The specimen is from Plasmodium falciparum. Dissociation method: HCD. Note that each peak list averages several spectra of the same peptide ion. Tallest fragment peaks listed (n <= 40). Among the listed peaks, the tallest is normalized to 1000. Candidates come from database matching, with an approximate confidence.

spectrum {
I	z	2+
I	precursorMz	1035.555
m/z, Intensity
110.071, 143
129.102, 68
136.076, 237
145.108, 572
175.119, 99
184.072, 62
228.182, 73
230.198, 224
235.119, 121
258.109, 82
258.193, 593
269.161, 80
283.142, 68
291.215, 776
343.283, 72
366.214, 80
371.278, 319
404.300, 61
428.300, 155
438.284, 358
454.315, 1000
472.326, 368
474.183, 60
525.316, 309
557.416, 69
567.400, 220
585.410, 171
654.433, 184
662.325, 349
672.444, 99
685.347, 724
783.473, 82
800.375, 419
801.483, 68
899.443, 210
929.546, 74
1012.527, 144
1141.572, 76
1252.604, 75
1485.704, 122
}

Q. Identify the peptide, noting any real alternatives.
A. [iTRAQ4plex]-LITLSEQELVDC[Carbamidomethyl]SFK[iTRAQ4plex]
Probability correct: 0.99

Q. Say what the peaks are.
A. whole tag (145.108), a1 (230.198), int. EQ (258.109), b1 (258.193), y1 (291.215), a2 (343.283), b2 (371.278), y2 (438.284), b3-H2O (454.315), b3 (472.326), int. SEQE (474.183), y3 (525.316), a4 (557.416), b4-H2O (567.400), b4 (585.410), b5-H2O (654.433), b5 (672.444), y4 (685.347), b6-H2O (783.473), y5 (800.375), b6 (801.483), y6 (899.443), b7 (929.546), y7 (1012.527), y8 (1141.572), y9-NH3 (1252.604), y11 (1485.704)

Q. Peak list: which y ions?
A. y1, y2, y3, y4, y5, y6, y7, y8 and y11.

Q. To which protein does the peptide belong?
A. Falcipain-2a (FP2A, Q8I6U4), residues 305 to 319; the same sequence is also encoded elsewhere (other genes: 1).